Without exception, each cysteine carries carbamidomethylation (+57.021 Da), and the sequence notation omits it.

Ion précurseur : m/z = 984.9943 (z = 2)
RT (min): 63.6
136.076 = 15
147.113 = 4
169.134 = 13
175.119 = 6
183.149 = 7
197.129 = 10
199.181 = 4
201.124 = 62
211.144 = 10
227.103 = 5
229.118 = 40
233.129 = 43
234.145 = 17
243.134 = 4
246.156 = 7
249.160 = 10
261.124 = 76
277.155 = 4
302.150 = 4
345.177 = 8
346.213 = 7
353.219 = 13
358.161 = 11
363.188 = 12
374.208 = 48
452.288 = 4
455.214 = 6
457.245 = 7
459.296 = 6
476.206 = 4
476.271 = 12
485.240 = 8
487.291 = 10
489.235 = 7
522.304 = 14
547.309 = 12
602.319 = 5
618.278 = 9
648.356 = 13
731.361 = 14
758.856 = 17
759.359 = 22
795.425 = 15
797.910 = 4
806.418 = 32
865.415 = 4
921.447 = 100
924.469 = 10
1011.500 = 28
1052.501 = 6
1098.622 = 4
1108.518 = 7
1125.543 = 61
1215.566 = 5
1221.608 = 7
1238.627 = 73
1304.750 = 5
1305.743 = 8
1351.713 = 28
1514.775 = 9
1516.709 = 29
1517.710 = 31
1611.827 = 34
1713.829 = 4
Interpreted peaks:
136.076	Imm-Y
147.113	y1
201.124	a2
227.103	internal-EP
229.118	b2
233.129	internal-PY-CO
234.145	y2
243.134	internal-LE
249.160	internal-YI-CO
261.124	internal-PY
277.155	internal-YI
345.177	y3-H2O
358.161	b3
363.188	y3
374.208	internal-PYI
455.214	b4
476.271	y4
487.291	internal-PYII
547.309	y5
618.278	b5
648.356	y6
731.361	b6
795.425	y7
797.910	y14-NH3++
806.418	y14++
924.469	y8
1011.500	y9
1108.518	y10-NH3
1125.543	y10
1221.608	y11-NH3
1238.627	y11
1351.713	y12
1514.775	y13
1611.827	y14
What it could be:
1. DLEPYIINSEFTALESK [confident, 99%]
PTMs: none | Chemical formula: C89H137N19O31 | Precursor error: +0.6 ppm | Explained intensity: 67% | Protein match: Phycobiliprotein ApcE (apcE, Q55544) | Protein positions: 750-766 | Protein's organism: Synechocystis sp. | Neutral mass: 1967.974 Da | Residues whose order the peaks leave open: D1-L2
Likely interfering peptide: VGVPVPGFYTELFNSDAR, charge 2, m/z 984.50; its peaks: y1 175.119, y2 246.156, b4 353.219, b5 452.288, y9 1052.501, y10 1215.566, y13 1516.709

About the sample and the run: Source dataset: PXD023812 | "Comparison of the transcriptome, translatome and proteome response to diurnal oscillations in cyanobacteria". Sample organism: Synechocystis sp. PCC 6803 substr. GT-I. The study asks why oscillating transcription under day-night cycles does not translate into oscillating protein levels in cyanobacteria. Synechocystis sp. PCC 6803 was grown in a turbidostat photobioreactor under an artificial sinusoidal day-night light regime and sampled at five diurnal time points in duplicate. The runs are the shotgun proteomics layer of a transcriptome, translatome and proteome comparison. Digestion enzyme: trypsin. Spectra from Q Exactive HF, fragmentation method HCD.